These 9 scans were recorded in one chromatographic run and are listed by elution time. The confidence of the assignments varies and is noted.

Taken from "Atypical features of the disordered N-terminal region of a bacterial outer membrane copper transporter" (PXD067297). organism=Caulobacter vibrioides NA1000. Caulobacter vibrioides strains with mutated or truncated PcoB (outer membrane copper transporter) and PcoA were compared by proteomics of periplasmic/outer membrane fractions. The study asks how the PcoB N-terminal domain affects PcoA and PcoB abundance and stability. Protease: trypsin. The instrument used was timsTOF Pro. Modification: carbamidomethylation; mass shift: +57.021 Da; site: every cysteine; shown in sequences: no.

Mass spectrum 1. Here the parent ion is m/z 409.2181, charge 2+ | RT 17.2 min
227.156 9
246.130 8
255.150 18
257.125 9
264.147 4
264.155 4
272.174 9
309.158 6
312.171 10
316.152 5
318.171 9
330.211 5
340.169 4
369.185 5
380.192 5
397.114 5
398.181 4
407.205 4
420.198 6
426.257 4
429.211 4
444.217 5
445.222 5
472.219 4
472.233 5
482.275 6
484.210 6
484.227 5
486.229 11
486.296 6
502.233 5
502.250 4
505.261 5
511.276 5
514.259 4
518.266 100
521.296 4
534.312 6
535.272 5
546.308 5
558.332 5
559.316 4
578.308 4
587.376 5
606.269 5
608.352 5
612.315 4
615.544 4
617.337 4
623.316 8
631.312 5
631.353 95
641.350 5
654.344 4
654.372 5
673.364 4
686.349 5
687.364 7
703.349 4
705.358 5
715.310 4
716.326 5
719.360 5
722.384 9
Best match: WIGQASR (0.75)
Fragment annotation:
227.156 9 ?
246.130 8 ?
255.150 18 ?
257.125 9 internal GQA
264.147 4 ?
264.155 4 ?
272.174 9 a_2
309.158 6 ?
312.171 10 ?
316.152 5 ?
318.171 9 ?
330.211 5 ?
340.169 4 ?
369.185 5 ?
380.192 5 ?
397.114 5 ?
398.181 4 ?
407.205 4 ?
420.198 6 ?
426.257 4 ?
429.211 4 ?
444.217 5 y_4-NH3
445.222 5 ?
472.219 4 ?
472.233 5 ?
482.275 6 ?
484.210 6 ?
484.227 5 ?
486.229 11 ?
486.296 6 ?
502.233 5 ?
502.250 4 ?
505.261 5 ?
511.276 5 ?
514.259 4 ?
518.266 100 y_5
521.296 4 ?
534.312 6 ?
535.272 5 ?
546.308 5 ?
558.332 5 ?
559.316 4 ?
578.308 4 ?
587.376 5 ?
606.269 5 ?
608.352 5 ?
612.315 4 ?
615.544 4 ?
617.337 4 ?
623.316 8 ?
631.312 5 ?
631.353 95 y_6
641.350 5 ?
654.344 4 ?
654.372 5 ?
673.364 4 ?
686.349 5 ?
687.364 7 ?
703.349 4 ?
705.358 5 ?
715.310 4 ?
716.326 5 ?
719.360 5 ?
722.384 9 ?

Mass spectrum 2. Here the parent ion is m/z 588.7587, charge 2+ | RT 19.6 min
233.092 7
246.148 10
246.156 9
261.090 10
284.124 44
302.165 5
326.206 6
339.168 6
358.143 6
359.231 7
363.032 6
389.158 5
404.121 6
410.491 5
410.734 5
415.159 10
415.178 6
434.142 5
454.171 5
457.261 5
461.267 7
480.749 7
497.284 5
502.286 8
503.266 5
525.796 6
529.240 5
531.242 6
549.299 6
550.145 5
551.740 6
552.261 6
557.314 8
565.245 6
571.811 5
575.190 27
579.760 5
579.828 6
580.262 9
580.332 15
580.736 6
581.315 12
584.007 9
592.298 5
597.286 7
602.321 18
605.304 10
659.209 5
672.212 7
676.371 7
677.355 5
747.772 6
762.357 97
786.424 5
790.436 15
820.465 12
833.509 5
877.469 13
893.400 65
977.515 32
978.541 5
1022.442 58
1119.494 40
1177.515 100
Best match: GPEMCDQIAR (0.99)
Protein: Alkaline phosphatase (CCNA_02545, A0A0H3CCE1)
Fragment annotation:
233.092 7 ?
246.148 10 ?
246.156 9 y_2
261.090 10 internal EM
284.124 44 b_3
302.165 5 ?
326.206 6 ?
339.168 6 ?
358.143 6 internal PEM
359.231 7 ?
363.032 6 ?
389.158 5 ?
404.121 6 internal CDQ
410.491 5 ?
410.734 5 ?
415.159 10 b_4
415.178 6 ?
434.142 5 ?
454.171 5 ?
457.261 5 ?
461.267 7 ?
480.749 7 ?
497.284 5 ?
502.286 8 ?
503.266 5 ?
525.796 6 ?
529.240 5 ?
531.242 6 ?
549.299 6 ?
550.145 5 ?
551.740 6 y_9-NH3++
552.261 6 ?
557.314 8 ?
565.245 6 ?
571.811 5 ?
575.190 27 b_5
579.760 5 p-H2O++
579.828 6 ?
580.262 9 ?
580.332 15 ?
580.736 6 ?
581.315 12 ?
584.007 9 ?
592.298 5 ?
597.286 7 ?
602.321 18 y_5
605.304 10 ?
659.209 5 ?
672.212 7 b_6-H2O
676.371 7 ?
677.355 5 ?
747.772 6 ?
762.357 97 y_6
786.424 5 ?
790.436 15 ?
820.465 12 ?
833.509 5 ?
877.469 13 ?
893.400 65 y_7
977.515 32 ?
978.541 5 ?
1022.442 58 y_8
1119.494 40 y_9
1177.515 100 ?

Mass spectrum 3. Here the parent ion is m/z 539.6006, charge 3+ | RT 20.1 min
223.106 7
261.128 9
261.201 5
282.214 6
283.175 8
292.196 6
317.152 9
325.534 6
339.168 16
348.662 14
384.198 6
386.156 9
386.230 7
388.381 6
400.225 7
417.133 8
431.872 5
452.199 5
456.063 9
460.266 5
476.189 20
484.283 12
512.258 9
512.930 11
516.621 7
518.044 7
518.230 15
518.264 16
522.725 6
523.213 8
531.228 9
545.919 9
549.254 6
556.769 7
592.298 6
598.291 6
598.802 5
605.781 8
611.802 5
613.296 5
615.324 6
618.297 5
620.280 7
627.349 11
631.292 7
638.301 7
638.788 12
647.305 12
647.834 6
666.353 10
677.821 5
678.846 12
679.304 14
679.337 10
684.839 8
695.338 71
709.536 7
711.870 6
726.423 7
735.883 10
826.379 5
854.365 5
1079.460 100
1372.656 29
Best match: M[Oxidation]LLMHSNNREDIK (0.85)
Protein: Elongation factor G (fusA, B8H414)
Fragment annotation:
223.106 7 ?
261.128 9 b_2
261.201 5 ?
282.214 6 ?
283.175 8 ?
292.196 6 ?
317.152 9 ?
325.534 6 ?
339.168 16 ?
348.662 14 ?
384.198 6 ?
386.156 9 ?
386.230 7 ?
388.381 6 ?
400.225 7 ?
417.133 8 ?
431.872 5 ?
452.199 5 ?
456.063 9 ?
460.266 5 ?
476.189 20 ?
484.283 12 ?
512.258 9 ?
512.930 11 ?
516.621 7 ?
518.044 7 ?
518.230 15 ?
518.264 16 p-CH4SO+++
522.725 6 ?
523.213 8 ?
531.228 9 ?
545.919 9 ?
549.254 6 ?
556.769 7 y_9++
592.298 6 ?
598.291 6 ?
598.802 5 ?
605.781 8 ?
611.802 5 ?
613.296 5 y_10-H2O++
615.324 6 ?
618.297 5 ?
620.280 7 ?
627.349 11 ?
631.292 7 ?
638.301 7 ?
638.788 12 ?
647.305 12 ?
647.834 6 ?
666.353 10 ?
677.821 5 ?
678.846 12 y_11++
679.304 14 b_11++
679.337 10 ?
684.839 8 ?
695.338 71 ?
709.536 7 ?
711.870 6 ?
726.423 7 ?
735.883 10 ?
826.379 5 ?
854.365 5 ?
1079.460 100 ?
1372.656 29 ?

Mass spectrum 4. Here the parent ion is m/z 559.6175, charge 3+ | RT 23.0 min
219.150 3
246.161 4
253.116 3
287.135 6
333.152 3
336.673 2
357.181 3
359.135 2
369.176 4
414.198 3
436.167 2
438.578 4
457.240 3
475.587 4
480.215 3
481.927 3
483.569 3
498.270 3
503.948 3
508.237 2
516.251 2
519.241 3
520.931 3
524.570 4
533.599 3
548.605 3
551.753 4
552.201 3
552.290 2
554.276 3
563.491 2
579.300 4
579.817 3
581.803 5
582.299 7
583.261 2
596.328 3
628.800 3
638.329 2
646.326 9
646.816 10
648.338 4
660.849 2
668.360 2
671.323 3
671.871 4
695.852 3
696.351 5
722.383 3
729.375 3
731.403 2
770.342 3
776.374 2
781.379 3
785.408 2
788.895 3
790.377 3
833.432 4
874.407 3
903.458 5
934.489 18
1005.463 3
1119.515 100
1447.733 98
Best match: TQGVELDSAYRPNAR (0.90)
Protein: TonB-dependent receptor (CCNA_00185, A0A0H3C662)
Fragment annotation:
219.150 3 ?
246.161 4 ?
253.116 3 ?
287.135 6 b_3
333.152 3 ?
336.673 2 ?
357.181 3 ?
359.135 2 ?
369.176 4 b_4-NH3
414.198 3 internal QGVE
436.167 2 ?
438.578 4 ?
457.240 3 ?
475.587 4 ?
480.215 3 ?
481.927 3 ?
483.569 3 ?
498.270 3 ?
503.948 3 ?
508.237 2 ?
516.251 2 y_9-H2O++
519.241 3 ?
520.931 3 ?
524.570 4 ?
533.599 3 ?
548.605 3 ?
551.753 4 ?
552.201 3 ?
552.290 2 ?
554.276 3 ?
563.491 2 ?
579.300 4 ?
579.817 3 ?
581.803 5 y_10++
582.299 7 y_10++ isotope
583.261 2 ?
596.328 3 y_5-NH3
628.800 3 ?
638.329 2 ?
646.326 9 y_11++
646.816 10 ?
648.338 4 ?
660.849 2 ?
668.360 2 ?
671.323 3 ?
671.871 4 ?
695.852 3 y_12++
696.351 5 ?
722.383 3 ?
729.375 3 ?
731.403 2 ?
770.342 3 ?
776.374 2 ?
781.379 3 ?
785.408 2 ?
788.895 3 ?
790.377 3 ?
833.432 4 ?
874.407 3 ?
903.458 5 ?
934.489 18 y_8
1005.463 3 ?
1119.515 100 ?
1447.733 98 y_13

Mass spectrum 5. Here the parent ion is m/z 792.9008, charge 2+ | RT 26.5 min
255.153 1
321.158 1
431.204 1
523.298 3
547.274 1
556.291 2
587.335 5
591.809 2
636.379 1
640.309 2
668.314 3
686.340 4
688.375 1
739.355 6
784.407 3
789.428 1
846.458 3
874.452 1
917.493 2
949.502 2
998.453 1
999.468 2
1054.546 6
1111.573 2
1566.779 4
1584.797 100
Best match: ITGMAGHAGTTPMALR (0.99)
Protein: N-carbamoyl-L-amino acid hydrolase (CCNA_02686, A0A0H3CAG9)
Fragment annotation:
255.153 1 ?
321.158 1 ?
431.204 1 ?
523.298 3 ?
547.274 1 y_11-H2O++
556.291 2 y_11++
587.335 5 y_5
591.809 2 y_12++
636.379 1 ?
640.309 2 b_14-H2O++
668.314 3 b_7
686.340 4 ?
688.375 1 y_6
739.355 6 b_8
784.407 3 ?
789.428 1 y_7
846.458 3 y_8
874.452 1 ?
917.493 2 y_9
949.502 2 ?
998.453 1 b_11
999.468 2 ?
1054.546 6 y_10
1111.573 2 y_11
1566.779 4 ?
1584.797 100 p

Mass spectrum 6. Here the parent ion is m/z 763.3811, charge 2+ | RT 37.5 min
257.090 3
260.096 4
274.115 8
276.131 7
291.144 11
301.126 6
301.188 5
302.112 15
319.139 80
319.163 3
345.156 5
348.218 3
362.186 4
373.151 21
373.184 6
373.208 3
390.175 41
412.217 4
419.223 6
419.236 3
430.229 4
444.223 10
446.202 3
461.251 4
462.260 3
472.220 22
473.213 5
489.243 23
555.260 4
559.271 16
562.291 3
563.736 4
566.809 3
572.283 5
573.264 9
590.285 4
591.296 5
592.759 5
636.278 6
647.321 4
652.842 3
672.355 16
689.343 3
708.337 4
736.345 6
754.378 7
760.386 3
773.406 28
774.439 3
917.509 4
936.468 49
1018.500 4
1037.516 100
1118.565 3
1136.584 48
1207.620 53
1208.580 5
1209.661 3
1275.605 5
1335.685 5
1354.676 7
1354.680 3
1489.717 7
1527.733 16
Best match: NGFAVTYTLEEGPK (0.99)
Protein: Outer membrane protein assembly factor BamA (bamA, A0A0H3C9L0)
Fragment annotation:
257.090 3 ?
260.096 4 ?
274.115 8 ?
276.131 7 ?
291.144 11 a_3
301.126 6 b_3-H2O
301.188 5 y_3
302.112 15 b_3-NH3
319.139 80 b_3
319.163 3 ?
345.156 5 ?
348.218 3 ?
362.186 4 ?
373.151 21 b_4-NH3
373.184 6 ?
373.208 3 ?
390.175 41 b_4
412.217 4 y_4-H2O
419.223 6 ?
419.236 3 ?
430.229 4 y_4
444.223 10 ?
446.202 3 ?
461.251 4 a_5
462.260 3 ?
472.220 22 b_5-NH3
473.213 5 ?
489.243 23 b_5
555.260 4 ?
559.271 16 y_5
562.291 3 ?
563.736 4 ?
566.809 3 ?
572.283 5 b_6-H2O
573.264 9 b_6-NH3
590.285 4 b_6
591.296 5 ?
592.759 5 ?
636.278 6 ?
647.321 4 ?
652.842 3 ?
672.355 16 y_6
689.343 3 ?
708.337 4 ?
736.345 6 ?
754.378 7 p-H2O++
760.386 3 ?
773.406 28 y_7
774.439 3 ?
917.509 4 ?
936.468 49 y_8
1018.500 4 ?
1037.516 100 y_9
1118.565 3 y_10-H2O
1136.584 48 y_10
1207.620 53 y_11
1208.580 5 ?
1209.661 3 ?
1275.605 5 ?
1335.685 5 ?
1354.676 7 ?
1354.680 3 y_12
1489.717 7 ?
1527.733 16 ?

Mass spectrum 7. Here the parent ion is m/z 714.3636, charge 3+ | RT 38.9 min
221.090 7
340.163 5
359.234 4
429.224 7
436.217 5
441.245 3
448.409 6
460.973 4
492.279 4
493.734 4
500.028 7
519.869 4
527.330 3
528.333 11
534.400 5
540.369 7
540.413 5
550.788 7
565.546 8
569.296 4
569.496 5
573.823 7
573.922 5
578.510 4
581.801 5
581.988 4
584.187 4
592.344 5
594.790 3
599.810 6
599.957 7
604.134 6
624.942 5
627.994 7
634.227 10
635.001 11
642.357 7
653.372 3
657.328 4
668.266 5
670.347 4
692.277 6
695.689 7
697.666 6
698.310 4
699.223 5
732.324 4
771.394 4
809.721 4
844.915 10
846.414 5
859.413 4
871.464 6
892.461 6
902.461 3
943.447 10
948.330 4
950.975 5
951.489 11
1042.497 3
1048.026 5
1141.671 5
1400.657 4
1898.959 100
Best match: GGQPLFDRVEVDDADPAALR (0.90)
Protein: NADPH--hemoprotein reductase (CCNA_03159, A0A0H3CBK6)
Fragment annotation:
221.090 7 ?
340.163 5 b_4
359.234 4 y_3
429.224 7 ?
436.217 5 b_8++
441.245 3 ?
448.409 6 ?
460.973 4 ?
492.279 4 ?
493.734 4 ?
500.028 7 ?
519.869 4 ?
527.330 3 y_5
528.333 11 ?
534.400 5 ?
540.369 7 ?
540.413 5 ?
550.788 7 ?
565.546 8 ?
569.296 4 ?
569.496 5 ?
573.823 7 ?
573.922 5 ?
578.510 4 ?
581.801 5 ?
581.988 4 ?
584.187 4 ?
592.344 5 ?
594.790 3 ?
599.810 6 b_11++
599.957 7 ?
604.134 6 ?
624.942 5 ?
627.994 7 ?
634.227 10 ?
635.001 11 ?
642.357 7 y_6
653.372 3 ?
657.328 4 b_12++
668.266 5 ?
670.347 4 ?
692.277 6 ?
695.689 7 ?
697.666 6 ?
698.310 4 b_7-NH3
699.223 5 ?
732.324 4 ?
771.394 4 y_14++
809.721 4 ?
844.915 10 y_15++
846.414 5 ?
859.413 4 ?
871.464 6 ?
892.461 6 y_16-H2O++
902.461 3 ?
943.447 10 y_9
948.330 4 ?
950.975 5 ?
951.489 11 ?
1042.497 3 y_10
1048.026 5 ?
1141.671 5 ?
1400.657 4 ?
1898.959 100 y_17

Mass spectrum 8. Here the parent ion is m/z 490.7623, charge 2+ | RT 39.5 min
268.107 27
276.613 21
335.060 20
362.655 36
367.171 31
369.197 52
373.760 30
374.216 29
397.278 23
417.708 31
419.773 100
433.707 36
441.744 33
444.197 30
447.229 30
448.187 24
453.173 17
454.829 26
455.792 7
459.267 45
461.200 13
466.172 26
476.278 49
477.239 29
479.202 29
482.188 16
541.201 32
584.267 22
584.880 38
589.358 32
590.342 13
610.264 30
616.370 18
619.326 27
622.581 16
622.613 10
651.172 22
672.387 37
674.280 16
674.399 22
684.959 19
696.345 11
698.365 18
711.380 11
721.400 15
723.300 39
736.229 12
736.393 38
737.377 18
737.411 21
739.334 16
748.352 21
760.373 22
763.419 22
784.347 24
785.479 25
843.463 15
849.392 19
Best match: MLM[Oxidation]LTDIK (0.90)
Protein: Acetylglutamate kinase (argB, B8GYF5)
Fragment annotation:
268.107 27 ?
276.613 21 ?
335.060 20 ?
362.655 36 ?
367.171 31 ?
369.197 52 ?
373.760 30 ?
374.216 29 ?
397.278 23 ?
417.708 31 ?
419.773 100 ?
433.707 36 ?
441.744 33 ?
444.197 30 ?
447.229 30 ?
448.187 24 ?
453.173 17 ?
454.829 26 ?
455.792 7 ?
459.267 45 ?
461.200 13 ?
466.172 26 ?
476.278 49 y_4
477.239 29 ?
479.202 29 ?
482.188 16 ?
541.201 32 ?
584.267 22 ?
584.880 38 ?
589.358 32 y_5
590.342 13 ?
610.264 30 ?
616.370 18 ?
619.326 27 ?
622.581 16 ?
622.613 10 ?
651.172 22 ?
672.387 37 ?
674.280 16 ?
674.399 22 ?
684.959 19 ?
696.345 11 ?
698.365 18 ?
711.380 11 ?
721.400 15 ?
723.300 39 ?
736.229 12 ?
736.393 38 y_6
737.377 18 ?
737.411 21 ?
739.334 16 ?
748.352 21 ?
760.373 22 ?
763.419 22 ?
784.347 24 ?
785.479 25 y_7-CH4SO
843.463 15 ?
849.392 19 ?

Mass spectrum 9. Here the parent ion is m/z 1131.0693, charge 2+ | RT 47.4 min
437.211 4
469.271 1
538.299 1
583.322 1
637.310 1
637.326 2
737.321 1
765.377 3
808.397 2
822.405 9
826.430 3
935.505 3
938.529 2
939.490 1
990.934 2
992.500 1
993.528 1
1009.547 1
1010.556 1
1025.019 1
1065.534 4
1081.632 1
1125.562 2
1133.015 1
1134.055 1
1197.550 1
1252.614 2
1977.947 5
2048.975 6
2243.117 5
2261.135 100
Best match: VIAGGANNQLADAMIGQTVFDR (0.90)
Protein: Glutamate dehydrogenase/leucine dehydrogenase (CCNA_02164, A0A0H3CBC2)
Fragment annotation:
437.211 4 y_3
469.271 1 b_6
538.299 1 ?
583.322 1 b_7
637.310 1 ?
637.326 2 y_5
737.321 1 ?
765.377 3 y_6
808.397 2 b_9-NH3
822.405 9 y_7
826.430 3 ?
935.505 3 y_8
938.529 2 ?
939.490 1 ?
990.934 2 ?
992.500 1 b_11-NH3
993.528 1 ?
1009.547 1 b_11
1010.556 1 b_11 isotope
1025.019 1 ?
1065.534 4 ?
1081.632 1 ?
1125.562 2 ?
1133.015 1 ?
1134.055 1 ?
1197.550 1 ?
1252.614 2 y_11
1977.947 5 y_19
2048.975 6 y_20
2243.117 5 ?
2261.135 100 p